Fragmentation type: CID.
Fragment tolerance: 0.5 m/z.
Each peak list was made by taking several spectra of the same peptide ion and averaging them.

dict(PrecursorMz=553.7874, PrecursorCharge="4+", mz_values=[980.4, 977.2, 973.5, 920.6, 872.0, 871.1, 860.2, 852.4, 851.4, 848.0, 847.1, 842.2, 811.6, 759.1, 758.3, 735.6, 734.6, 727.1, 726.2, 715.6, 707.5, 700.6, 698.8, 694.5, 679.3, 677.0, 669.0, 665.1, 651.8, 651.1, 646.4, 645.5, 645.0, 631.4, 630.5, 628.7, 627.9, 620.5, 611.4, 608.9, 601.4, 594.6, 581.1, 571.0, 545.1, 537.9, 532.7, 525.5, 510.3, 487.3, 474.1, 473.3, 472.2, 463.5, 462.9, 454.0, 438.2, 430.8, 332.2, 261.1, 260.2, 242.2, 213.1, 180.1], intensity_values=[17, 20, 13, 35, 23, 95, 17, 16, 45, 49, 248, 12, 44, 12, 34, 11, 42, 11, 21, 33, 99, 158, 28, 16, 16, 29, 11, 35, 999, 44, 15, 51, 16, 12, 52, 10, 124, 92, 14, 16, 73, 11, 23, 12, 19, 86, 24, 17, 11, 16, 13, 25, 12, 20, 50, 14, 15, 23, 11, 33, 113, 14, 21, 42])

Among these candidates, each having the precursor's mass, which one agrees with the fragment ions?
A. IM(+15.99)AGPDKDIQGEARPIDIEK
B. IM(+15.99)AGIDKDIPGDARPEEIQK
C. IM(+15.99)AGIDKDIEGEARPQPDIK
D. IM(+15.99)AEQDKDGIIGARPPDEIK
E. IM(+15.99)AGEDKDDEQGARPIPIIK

Best fit: C
How many b and y ions does each candidate match? 11 for A, 18 for B, 25 for C, 15 for D and 17 for E.

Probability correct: 99%
Peak assignments: b18^3 or y18^3 = 651.8, y15-H2O^2 = 847.1, y19^3 = 700.6, y17^3 = 627.9, y2 = 260.2, b16^2 = 871.1, y11^2 = 620.5, y8^2 = 462.9, y13^2 = 734.6, b14^2 = 758.3, y12^2 = 677.0, b8^2 = 430.8